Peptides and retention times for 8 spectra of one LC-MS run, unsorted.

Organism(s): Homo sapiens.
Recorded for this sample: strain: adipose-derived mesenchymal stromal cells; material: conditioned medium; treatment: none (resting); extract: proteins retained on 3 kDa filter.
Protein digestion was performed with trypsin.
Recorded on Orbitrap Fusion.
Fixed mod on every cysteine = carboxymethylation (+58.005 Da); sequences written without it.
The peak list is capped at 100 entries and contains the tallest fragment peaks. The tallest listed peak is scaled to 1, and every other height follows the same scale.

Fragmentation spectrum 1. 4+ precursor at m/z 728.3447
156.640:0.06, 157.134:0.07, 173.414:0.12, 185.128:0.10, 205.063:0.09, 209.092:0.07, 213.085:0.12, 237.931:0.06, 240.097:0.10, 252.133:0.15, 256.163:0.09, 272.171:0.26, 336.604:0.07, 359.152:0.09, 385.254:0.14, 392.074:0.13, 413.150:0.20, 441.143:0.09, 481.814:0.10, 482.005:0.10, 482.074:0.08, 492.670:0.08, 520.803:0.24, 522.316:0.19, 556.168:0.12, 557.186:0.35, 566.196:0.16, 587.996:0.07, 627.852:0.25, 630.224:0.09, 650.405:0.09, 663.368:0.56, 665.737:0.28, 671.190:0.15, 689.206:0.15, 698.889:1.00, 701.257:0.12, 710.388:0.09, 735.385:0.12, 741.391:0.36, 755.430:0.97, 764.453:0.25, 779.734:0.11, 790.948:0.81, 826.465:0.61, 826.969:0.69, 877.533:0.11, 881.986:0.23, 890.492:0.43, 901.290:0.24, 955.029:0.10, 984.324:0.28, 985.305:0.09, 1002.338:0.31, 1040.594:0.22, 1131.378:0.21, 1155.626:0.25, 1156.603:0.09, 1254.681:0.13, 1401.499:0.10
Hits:
#1 EPACDDPDTEQAALAAVDYINKHLPR: 98%
Peaks accounted for:
y2 272.171
y3 385.254
y4 522.316
y5 650.405
y6 764.453
y7 877.533
y8 1040.594
y8^2 520.803
y9 1155.626
y10 1254.681
y10^2 627.852
y11^2 663.368
y12^2 698.889
y13^2 755.430
y14^2 790.948
y15^2 826.465
y16^2 890.492
y17^2 955.029
y20^3 741.391
y21^3 779.734
b6 689.206
b8 901.290
b9 1002.338
b10 1131.378
b13 1401.499
y16-NH3^2 881.986
b2-H2O 209.092
b4-H2O 441.143
b5-H2O 556.168
b6-H2O 671.190
b9-H2O 984.324
internal AL-CO 157.134
internal AL 185.128
internal DP 213.085
internal CDD 392.074
y15^2 M+1 826.969
Recorded at 108.8 min

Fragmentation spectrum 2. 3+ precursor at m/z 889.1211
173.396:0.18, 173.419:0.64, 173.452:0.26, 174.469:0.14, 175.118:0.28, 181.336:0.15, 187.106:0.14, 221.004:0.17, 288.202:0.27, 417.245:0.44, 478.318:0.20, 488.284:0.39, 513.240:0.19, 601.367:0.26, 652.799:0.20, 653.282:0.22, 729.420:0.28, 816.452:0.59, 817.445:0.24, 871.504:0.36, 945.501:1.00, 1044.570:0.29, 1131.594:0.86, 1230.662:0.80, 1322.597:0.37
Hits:
#1 YSCQLNQVQSLIVSVESQLAEIR: 99%
Peaks accounted for:
y1 175.118
y2 288.202
y3 417.245
y4 488.284
y5 601.367
y6 729.420
y7 816.452
y8 945.501
y9 1044.570
y10 1131.594
y11 1230.662
b11 1322.597
internal VS 187.106
Recorded at 160.5 min

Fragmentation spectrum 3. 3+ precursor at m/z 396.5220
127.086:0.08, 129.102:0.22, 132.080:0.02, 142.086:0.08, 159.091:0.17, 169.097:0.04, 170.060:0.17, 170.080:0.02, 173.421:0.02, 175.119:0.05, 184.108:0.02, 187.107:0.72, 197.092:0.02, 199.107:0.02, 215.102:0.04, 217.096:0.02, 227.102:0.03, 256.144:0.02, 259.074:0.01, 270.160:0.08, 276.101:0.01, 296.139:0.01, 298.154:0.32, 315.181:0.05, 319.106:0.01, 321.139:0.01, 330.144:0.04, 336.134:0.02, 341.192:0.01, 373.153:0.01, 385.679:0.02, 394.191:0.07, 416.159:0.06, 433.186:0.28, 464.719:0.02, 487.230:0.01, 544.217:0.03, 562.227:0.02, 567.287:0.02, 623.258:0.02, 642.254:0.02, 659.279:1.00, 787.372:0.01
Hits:
#1 DVWKPEPCR: 99%
Peaks accounted for:
y1 175.119
y2 336.134
y3 433.186
y3^2 217.096
y4 562.227
y5 659.279
y5^2 330.144
y6 787.372
y6^2 394.191
y7^2 487.230
b2 215.102
y2-NH3 319.106
y3-NH3 416.159
y4-H2O 544.217
y5-NH3 642.254
y5-H2O^2 321.139
y6-NH3^2 385.679
b2-H2O 197.092
a2 187.107
internal PE-CO 199.107
internal PE 227.102
internal PC 259.074
internal WK 315.181
imm(W) 159.091
Recorded at 32.9 min

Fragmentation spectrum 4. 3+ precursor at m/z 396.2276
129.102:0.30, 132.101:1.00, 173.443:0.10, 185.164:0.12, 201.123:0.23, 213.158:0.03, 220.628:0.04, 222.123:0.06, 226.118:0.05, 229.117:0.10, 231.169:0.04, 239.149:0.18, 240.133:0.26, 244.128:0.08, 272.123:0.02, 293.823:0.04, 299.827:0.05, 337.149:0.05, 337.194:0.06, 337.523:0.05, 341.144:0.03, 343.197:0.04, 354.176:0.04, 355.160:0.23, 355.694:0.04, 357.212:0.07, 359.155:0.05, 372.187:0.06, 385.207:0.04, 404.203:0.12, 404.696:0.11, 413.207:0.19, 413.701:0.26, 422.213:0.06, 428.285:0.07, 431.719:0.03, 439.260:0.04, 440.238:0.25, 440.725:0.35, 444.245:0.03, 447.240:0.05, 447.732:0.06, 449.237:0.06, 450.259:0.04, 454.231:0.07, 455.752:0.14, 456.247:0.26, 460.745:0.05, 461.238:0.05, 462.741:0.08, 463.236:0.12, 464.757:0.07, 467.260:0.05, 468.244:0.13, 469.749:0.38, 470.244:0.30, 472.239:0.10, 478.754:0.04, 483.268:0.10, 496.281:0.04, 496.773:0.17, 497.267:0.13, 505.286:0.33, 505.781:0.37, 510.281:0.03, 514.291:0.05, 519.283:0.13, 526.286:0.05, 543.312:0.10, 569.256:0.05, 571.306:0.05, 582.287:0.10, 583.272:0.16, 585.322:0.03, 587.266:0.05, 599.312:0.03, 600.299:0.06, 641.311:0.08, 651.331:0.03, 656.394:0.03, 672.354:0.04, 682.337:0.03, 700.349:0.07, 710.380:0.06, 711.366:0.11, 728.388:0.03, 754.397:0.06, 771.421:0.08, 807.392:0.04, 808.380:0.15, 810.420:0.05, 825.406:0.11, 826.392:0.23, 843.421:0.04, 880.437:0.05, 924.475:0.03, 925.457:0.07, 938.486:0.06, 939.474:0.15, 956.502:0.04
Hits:
#1 QKDIDKDLVI: 99%
Peaks accounted for:
y1 132.101
y2 231.169
b3 372.187
b5 600.299
b6 728.388
b7 843.421
b7^2 422.213
b8 956.502
b8^2 478.754
y2-H2O 213.158
b2-H2O 239.149
b2-NH3 240.133
b3-H2O 354.176
b3-NH3 355.160
b4-H2O 467.260
b4-NH3 468.244
b5-H2O 582.287
b5-NH3 583.272
b6-H2O 710.380
b6-NH3 711.366
b6-H2O^2 355.694
b7-H2O 825.406
b7-NH3 826.392
b7-H2O^2 413.207
b7-NH3^2 413.701
b8-H2O 938.486
b8-NH3 939.474
b8-H2O^2 469.749
b8-NH3^2 470.244
b9-H2O^2 519.283
internal DI-CO 201.123
internal DI 229.117
internal KD 244.128
internal KDI 357.212
internal DKD 359.155
internal KDID 472.239
Recorded at 40.2 min

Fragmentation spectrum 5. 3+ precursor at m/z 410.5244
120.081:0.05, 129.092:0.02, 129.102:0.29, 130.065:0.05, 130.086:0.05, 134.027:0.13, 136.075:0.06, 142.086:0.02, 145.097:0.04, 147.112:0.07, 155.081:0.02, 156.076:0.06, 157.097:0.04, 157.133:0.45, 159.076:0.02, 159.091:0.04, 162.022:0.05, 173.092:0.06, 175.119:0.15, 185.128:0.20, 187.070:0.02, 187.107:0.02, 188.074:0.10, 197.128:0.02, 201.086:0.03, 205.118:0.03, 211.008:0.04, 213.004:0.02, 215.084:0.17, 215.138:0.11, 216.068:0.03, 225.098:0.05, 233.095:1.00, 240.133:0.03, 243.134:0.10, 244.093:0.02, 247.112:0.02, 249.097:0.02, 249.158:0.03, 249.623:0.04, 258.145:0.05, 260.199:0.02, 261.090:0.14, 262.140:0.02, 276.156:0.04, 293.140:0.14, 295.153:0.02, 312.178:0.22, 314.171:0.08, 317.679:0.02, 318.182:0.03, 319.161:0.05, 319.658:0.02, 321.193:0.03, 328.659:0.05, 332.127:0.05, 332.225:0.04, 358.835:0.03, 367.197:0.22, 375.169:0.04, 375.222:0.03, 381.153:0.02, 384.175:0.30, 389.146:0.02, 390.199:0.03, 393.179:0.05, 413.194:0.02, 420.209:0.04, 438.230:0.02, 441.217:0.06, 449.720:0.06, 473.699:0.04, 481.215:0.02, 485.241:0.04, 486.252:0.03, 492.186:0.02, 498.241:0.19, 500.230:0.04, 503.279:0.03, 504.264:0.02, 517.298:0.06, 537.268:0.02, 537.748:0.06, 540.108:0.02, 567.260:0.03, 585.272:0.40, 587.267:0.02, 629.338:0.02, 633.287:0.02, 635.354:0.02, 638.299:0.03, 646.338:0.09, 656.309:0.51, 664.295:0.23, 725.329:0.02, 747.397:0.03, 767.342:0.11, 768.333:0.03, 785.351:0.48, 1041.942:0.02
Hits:
#1 CVALEASGEHR: 99%
Peaks accounted for:
y1 175.119
y2 312.178
y3 441.217
y4 498.241
y4^2 249.623
y5 585.272
y5^2 293.140
y6 656.309
y6^2 328.659
y7 785.351
y7^2 393.179
y8^2 449.720
y9^2 485.241
b2 261.090
b3 332.127
y2-NH3 295.153
y4-NH3 481.215
y5-H2O 567.260
y6-H2O 638.299
y7-H2O 767.342
y7-NH3 768.333
y7-H2O^2 384.175
a1 134.027
a2 233.095
internal AL-CO 157.133
internal AS 159.076
internal EA-CO 173.092
internal AL 185.128
internal GE 187.070
internal EA 201.086
internal LE-CO 215.138
internal LE 243.134
internal ALE 314.171
Recorded at 19.7 min

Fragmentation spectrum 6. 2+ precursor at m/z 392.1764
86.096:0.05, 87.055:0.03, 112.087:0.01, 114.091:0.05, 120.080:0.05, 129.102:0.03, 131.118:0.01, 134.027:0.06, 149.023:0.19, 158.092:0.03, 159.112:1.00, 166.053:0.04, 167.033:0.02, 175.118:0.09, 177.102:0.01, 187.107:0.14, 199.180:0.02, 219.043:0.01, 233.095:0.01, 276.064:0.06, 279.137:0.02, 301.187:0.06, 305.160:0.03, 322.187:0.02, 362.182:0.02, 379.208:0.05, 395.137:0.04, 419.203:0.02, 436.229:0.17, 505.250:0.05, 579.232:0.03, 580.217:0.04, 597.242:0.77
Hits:
#1 SVCGGFR: 99%
Peaks accounted for:
y1 175.118
y2 322.187
y3 379.208
y4 436.229
y5 597.242
b2 187.107
y1-NH3 158.092
y2-NH3 305.160
y3-NH3 362.182
y4-NH3 419.203
y5-NH3 580.217
a2 159.112
internal CG 219.043
internal CGG 276.064
imm(R-NH3) 112.087
imm(F) 120.080
Recorded at 24.1 min

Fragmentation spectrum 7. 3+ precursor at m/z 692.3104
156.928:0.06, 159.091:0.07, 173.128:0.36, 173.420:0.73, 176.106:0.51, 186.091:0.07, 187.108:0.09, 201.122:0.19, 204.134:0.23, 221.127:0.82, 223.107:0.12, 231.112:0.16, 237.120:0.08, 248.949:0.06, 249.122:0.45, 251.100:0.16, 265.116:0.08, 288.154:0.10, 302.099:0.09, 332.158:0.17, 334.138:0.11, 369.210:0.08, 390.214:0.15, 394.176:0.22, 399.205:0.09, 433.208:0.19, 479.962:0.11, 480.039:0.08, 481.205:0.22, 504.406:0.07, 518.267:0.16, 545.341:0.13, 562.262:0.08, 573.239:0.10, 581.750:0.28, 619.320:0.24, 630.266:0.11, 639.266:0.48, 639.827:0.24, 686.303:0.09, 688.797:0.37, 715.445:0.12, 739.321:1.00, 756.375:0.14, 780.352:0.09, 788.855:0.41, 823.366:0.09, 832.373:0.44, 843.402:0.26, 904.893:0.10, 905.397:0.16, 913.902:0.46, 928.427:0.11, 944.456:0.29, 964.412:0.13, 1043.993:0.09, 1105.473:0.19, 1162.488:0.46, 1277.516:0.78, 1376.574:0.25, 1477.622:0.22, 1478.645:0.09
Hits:
#1 FTYSVTVDGCTSHTGAWGK: 99%
Peaks accounted for:
y2 204.134
y3 390.214
y5 518.267
y6 619.320
y7 756.375
y8 843.402
y9 944.456
y10 1105.473
y11 1162.488
y11^2 581.750
y12 1277.516
y12^2 639.266
y13 1376.574
y13^2 688.797
y14 1477.622
y14^2 739.321
y15^2 788.855
y16^2 832.373
y17^2 913.902
y18^2 964.412
b2 249.122
y2-NH3 187.108
y11-NH3^2 573.239
y12-H2O^2 630.266
y15-NH3^2 780.352
y16-H2O^2 823.366
y17-H2O^2 904.893
y17-NH3^2 905.397
b2-H2O 231.112
b3-H2O 394.176
b4-H2O 481.205
a2 221.127
p-H2O^3 686.303
internal VT-CO 173.128
internal VT 201.122
internal YS-CO 223.107
internal YS 251.100
internal TY 265.116
internal SVT 288.154
imm(W) 159.091
Recorded at 61.3 min

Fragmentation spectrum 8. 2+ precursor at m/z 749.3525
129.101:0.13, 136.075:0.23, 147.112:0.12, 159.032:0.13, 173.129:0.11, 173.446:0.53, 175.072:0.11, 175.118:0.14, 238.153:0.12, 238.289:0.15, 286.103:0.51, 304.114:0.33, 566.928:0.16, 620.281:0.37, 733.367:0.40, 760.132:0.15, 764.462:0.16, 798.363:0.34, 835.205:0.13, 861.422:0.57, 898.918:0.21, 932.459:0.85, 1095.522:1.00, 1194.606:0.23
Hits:
#1 SSEVYAQLCNVAR: 99%
Peaks accounted for:
y1 175.118
y5 620.281
y6 733.367
y7 861.422
y8 932.459
y9 1095.522
y10 1194.606
b2 175.072
b3 304.114
b3-H2O 286.103
imm(Y) 136.075
Recorded at 60.0 min